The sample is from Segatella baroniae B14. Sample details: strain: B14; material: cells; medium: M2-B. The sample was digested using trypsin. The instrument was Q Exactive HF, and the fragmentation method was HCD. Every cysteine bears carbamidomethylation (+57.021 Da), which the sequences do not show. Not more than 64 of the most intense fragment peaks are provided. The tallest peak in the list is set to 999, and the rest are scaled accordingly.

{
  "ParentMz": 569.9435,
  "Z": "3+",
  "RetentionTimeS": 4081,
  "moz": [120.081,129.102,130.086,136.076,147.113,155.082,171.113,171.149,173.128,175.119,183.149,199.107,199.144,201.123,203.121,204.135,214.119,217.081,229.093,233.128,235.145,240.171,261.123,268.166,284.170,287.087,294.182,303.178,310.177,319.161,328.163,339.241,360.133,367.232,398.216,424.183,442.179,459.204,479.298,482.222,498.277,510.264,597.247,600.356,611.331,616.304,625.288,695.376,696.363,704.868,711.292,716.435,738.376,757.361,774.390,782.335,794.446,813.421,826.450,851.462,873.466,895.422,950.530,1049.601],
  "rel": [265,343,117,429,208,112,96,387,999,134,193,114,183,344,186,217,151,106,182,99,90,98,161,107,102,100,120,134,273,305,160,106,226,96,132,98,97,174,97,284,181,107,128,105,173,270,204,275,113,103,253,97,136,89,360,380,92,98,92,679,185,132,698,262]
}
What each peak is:
y1+	147.113
y2+	204.135
y3+	319.161
y4+	482.222
y5+	597.247
y6+	711.292
y7+	782.335
y8+	895.422
b5+	498.277
b8+	813.421
y1-H2O+	129.102
y1-NH3+	130.086
a2+	203.121
internal-GPI	268.166
internal-VGPI	367.232
imm(Y)	136.076
Assignment: MVGPIVSELANDYDGK
P(correct): 99%
Modifications: none | Theoretical neutral mass: 1706.8185 Da | Explained intensity: 27% | From protein: Thioredoxin (trx, D8DVT8) | Taxon: Segatella baroniae